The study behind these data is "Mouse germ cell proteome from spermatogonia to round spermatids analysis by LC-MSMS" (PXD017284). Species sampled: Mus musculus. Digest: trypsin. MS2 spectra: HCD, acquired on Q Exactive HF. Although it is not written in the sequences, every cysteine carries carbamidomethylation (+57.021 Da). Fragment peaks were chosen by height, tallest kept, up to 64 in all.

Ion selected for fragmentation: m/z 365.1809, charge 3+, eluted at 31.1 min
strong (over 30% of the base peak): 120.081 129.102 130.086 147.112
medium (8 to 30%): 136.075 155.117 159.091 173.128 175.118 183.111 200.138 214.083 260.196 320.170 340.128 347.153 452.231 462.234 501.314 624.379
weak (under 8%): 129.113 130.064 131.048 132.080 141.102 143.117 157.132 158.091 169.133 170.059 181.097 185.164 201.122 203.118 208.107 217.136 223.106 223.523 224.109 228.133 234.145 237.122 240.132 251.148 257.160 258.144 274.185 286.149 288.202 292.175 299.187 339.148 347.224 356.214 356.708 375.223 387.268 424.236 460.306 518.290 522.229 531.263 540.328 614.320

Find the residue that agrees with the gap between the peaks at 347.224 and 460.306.
Taking the difference yields 113.082, in agreement with leucine or isoleucine (L/I), residue mass 113.084.

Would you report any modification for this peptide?
Yes, the peptide is modified: oxidation on M2.

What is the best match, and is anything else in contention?
FM(+15.99)SDHLSIK (0.99)

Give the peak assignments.
120.08 [imm F]; 129.10 [y1-H2O]; 130.09 [y1-NH3]; 147.11 [y1]; 260.20 [y2]; 299.19 [y5 2+]; 347.22 [y3]; 356.71 [y6 2+]; 460.31 [y4]

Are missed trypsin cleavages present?
No.

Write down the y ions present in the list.
y1, y2, y3, y4, y5 and y6.

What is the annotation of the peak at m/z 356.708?
The peak at m/z 356.708 is the ion y6 2+, which here means the last 6 residues (DHLSIK), charge 2+.